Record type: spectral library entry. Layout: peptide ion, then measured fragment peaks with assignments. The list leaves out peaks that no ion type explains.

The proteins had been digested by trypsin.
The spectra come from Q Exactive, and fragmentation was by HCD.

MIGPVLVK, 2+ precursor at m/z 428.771
70.066; 14.8 Imm-P / 72.082; 48.2 Imm-V / 84.081; 12.1 Imm-K-NH3 / 86.097; 97.4 Imm-L/I / 104.053; 52.4 Imm-M /
129.102; 17.8 y1-H2O / 130.086; 8.7 y1-NH3 / 143.118; 3.9 internal IG-CO / 147.113; 14.4 y1 / 155.082; 3.8 internal GP /
169.134; 4.1 internal PV-CO / 171.113; 2.3 internal IG / 197.128; 2.5 internal PV / 217.137; 100.0 a2 / 245.132; 10.6 b2 /
246.181; 9.0 y2 / 254.150; 10.4 internal GPV / 278.197; 2.3 y5²⁺ / 310.212; 2.1 internal PVL / 359.266; 6.1 y3 /
367.234; 11.2 internal IGPV / 555.387; 2.8 y5 / 612.408; 41.6 y6 / 725.493; 7.1 y7
Posterior probability: 98%